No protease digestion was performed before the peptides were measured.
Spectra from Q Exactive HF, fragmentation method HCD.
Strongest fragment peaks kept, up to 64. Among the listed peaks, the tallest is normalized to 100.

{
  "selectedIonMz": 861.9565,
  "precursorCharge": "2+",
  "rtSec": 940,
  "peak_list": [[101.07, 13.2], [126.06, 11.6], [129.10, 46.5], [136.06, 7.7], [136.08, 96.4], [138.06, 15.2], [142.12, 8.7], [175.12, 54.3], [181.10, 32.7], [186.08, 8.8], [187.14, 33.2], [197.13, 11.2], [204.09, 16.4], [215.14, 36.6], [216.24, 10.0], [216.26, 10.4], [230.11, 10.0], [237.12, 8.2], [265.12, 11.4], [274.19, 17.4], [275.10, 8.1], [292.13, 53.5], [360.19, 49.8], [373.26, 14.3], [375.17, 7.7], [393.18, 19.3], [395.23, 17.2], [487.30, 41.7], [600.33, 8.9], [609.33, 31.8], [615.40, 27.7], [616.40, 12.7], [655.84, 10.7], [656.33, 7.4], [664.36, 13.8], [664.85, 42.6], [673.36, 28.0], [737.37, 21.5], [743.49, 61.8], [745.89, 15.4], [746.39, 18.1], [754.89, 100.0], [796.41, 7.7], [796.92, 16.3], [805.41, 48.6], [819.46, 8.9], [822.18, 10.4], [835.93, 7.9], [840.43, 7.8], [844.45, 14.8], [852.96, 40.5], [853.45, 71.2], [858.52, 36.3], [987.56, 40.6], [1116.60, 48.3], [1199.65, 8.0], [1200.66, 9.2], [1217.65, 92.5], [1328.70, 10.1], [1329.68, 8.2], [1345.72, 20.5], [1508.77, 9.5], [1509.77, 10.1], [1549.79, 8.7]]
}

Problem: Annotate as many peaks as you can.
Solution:
- 175.12: y1 +R
- 274.19: y2 +V
- 373.26: y3 +V
- 487.30: y4 +N
- 615.40: y5 +K
- 743.49: y6 +K
- 858.52: y7 +D
- 987.56: y8 +E
- 1116.60: y9 +E
- 1217.65: y10 +T
- 609.33: y10^2
- 1345.72: y11 +Q
- 673.36: y11^2
- 1508.77: y12 +Y
- 754.89: y12^2
- 805.41: y13^2 +T
- 215.14: b2 +LT
- 1199.65: y10-H2O
- 600.33: y10-H2O^2
- 664.36: y11-H2O^2
- 664.85: y11-NH3^2
- 745.89: y12-H2O^2
- 796.41: y13-H2O^2
- 197.13: b2-H2O
- 360.19: b3-H2O
- 187.14: a2
- 852.96: prec-H2O^2
- 853.45: prec-NH3^2
- 230.11: int QT
- 237.12: int TY-CO
- 265.12: int TY
- 292.13: int YQ
- 375.17: int TYQ-H2O
- 393.18: int TYQ
- 101.07: Q immonium
- 136.08: Y immonium
- 746.39: y12-H2O^2 isotope
- 1509.77: y12 isotope

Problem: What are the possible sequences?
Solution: LTYQTEEDKKNVVR, high

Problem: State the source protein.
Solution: Fast skeletal muscle myosin heavy chain isoform 2 (G0YU49), residues 1853 to 1866 (other genes whose proteins hold it: 3).

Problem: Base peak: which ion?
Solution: The m/z 754.89 peak is y12^2, meaning the last 12 residues (YQTEEDKKNVVR), charge 2+.

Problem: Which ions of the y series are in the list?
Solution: y1, y2, y3, y4, y5, y6, y7, y8, y9, y10, y11, y12 and y13.